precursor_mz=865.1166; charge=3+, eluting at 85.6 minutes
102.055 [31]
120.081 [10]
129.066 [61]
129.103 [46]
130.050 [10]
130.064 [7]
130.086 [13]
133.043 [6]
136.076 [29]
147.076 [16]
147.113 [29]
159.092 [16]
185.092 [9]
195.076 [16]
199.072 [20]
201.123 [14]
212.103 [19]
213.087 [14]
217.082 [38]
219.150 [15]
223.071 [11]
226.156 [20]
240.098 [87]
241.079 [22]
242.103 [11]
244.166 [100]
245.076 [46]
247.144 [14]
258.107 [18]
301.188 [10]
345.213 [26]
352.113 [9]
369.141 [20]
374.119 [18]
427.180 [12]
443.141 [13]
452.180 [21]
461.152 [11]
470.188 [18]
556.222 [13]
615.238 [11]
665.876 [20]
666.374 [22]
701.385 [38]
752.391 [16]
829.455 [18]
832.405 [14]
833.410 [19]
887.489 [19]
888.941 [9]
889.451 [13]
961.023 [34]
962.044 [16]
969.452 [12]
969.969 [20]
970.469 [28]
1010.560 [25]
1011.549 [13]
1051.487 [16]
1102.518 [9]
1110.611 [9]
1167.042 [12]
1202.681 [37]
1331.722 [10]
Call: N[Deamidated]EESLVFVQTDKPIYKPEQTVK
Conf.: 0.90
Molecular formula: C117H185N27O39 | Share of listed intensity explained: 34% | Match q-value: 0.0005 | Protein match: Alpha-2-macroglobulin (A2M, Q7SIH1) | Residues: 124-145 | Protein's organism: Bos taurus | Residues whose order the peaks leave open: N1-E2, V8-K12, P13-K16, P17-V21
Fragment ions: {"y1-H2O": 129.103, "b2": 245.076, "y6": 701.385, "a2": 217.082, "y10": 1202.681, "y16^2": 961.023, "imm E": 102.055, "imm Y": 136.076, "y1": 147.113, "y17^2": 1010.560, "y15^2": 887.489, "b3": 374.119, "y1-NH3": 130.086, "b4-H2O": 443.141, "b5-H2O": 556.222, "b4": 461.152, "imm F": 120.081, "y19^2": 1110.611}

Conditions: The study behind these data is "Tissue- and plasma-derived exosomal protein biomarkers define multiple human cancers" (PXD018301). Organisms in this study: Homo sapiens and Mus musculus. The sample: material: exosomes from cell culture supernatant; extract: sequential ultracentrifugation, tryptic digest. Proteins were proteolysed with trypsin. These are HCD spectra.